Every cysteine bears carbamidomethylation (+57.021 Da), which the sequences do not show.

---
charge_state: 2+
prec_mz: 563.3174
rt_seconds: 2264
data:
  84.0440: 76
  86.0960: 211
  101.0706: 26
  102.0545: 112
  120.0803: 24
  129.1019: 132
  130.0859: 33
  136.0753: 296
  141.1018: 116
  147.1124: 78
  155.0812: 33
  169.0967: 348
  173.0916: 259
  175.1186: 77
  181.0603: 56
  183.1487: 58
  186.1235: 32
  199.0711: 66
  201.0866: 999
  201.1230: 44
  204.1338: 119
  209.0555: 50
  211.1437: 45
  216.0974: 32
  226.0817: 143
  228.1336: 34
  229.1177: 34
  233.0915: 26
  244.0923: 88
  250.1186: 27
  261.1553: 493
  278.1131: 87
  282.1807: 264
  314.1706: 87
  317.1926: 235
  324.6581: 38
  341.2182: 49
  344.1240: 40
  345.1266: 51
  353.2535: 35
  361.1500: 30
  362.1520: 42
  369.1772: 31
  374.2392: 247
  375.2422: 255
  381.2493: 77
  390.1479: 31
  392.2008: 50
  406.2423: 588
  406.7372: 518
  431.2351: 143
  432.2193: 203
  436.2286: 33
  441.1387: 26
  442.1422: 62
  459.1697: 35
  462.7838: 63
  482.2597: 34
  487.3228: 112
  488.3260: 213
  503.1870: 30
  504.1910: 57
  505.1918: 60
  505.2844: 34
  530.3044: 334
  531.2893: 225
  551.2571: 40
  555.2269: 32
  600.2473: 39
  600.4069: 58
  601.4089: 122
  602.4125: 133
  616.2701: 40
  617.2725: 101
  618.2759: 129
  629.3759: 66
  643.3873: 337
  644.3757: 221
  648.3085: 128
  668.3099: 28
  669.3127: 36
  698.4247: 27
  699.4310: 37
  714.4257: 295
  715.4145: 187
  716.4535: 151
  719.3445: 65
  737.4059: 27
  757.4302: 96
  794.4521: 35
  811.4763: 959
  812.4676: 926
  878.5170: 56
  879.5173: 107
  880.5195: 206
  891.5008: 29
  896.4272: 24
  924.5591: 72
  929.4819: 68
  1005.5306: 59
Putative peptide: AELPAIVNAAR isolated at M+1, probability 80%; alternatively AELPAIVN(deam)AAR, probability 10%
Either deamidation, or the instrument picked a heavier isotope.
Explained peaks (top candidate):
175.1186	y1
317.1926	y3
431.2351	y4
530.3044	y5
643.3873	y6
714.4257	y7
811.4763	y8
406.2423	y8++
924.5591	y9
462.7838	y9++
201.0866	b2
314.1706	b3
482.2597	b5
794.4521	y8-NH3
173.0916	a2
282.1807	internal LPA
381.2493	internal PAIV
84.0440	imm. E-H2O
86.0960	imm. L/I
102.0545	imm. E

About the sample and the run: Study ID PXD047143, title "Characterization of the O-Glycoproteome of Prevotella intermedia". In terms of species, the sample is from Prevotella intermedia ATCC 25611 = DSM 20706. Conditions of this sample: strain: ATCC 25611. Protease: trypsin. Tandem mass spectra were obtained on Orbitrap Fusion Lumos.